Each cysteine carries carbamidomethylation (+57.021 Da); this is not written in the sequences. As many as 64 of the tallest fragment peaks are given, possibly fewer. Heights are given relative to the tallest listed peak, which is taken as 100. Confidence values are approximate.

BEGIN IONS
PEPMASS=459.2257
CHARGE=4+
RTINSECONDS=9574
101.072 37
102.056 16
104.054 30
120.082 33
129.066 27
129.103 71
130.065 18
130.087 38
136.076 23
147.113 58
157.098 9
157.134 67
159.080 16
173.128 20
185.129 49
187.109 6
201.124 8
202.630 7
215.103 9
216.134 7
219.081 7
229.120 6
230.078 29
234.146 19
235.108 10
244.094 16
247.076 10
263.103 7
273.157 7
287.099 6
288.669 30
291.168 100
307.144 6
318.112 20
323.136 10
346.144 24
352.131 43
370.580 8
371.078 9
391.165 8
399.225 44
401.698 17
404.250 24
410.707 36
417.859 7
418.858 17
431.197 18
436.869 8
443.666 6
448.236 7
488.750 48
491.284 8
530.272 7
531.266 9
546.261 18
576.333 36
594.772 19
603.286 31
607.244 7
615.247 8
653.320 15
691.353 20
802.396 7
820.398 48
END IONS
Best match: ALVDMVNDGVEDLRCK (90%)
Modifications: only the fixed ones; Monoisotopic mass: 1832.8761 Da; Matched intensity: 58%; Bond coverage: 11 of 15; From protein: Glutathione S-transferase P (GSTP1, P09211); Species: Homo sapiens; Precursor neutral mass: 1832.874 Da
Annotation: 129.103 is y1-18, 157.134 is a2, 147.113 is y1, 185.129 is b2, 820.398 is y6, 488.750 is y8^2, 399.225 is b4, 130.087 is y1-17, 576.333 is y4, 410.707 is y6^2, 603.286 is y10^2, 288.669 is y4^2, 104.054 is imm M, 230.078 is internal ND, 346.144 is internal VDM, 691.353 is y5, 594.772 is y10-17^2, 546.261 is y9^2, 401.698 is y6-18^2, 102.056 is imm E, 247.076 is internal DM, 215.103 is internal VD, 157.098 is internal GV, 201.124 is internal VE-28, 219.081 is internal DM-28, 802.396 is y6-18, 530.272 is b5, 307.144 is y2, 229.120 is internal VE, 287.099 is internal NDG, 187.109 is internal VD-28

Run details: In terms of species, the sample is from Homo sapiens. Ions fragmented via HCD.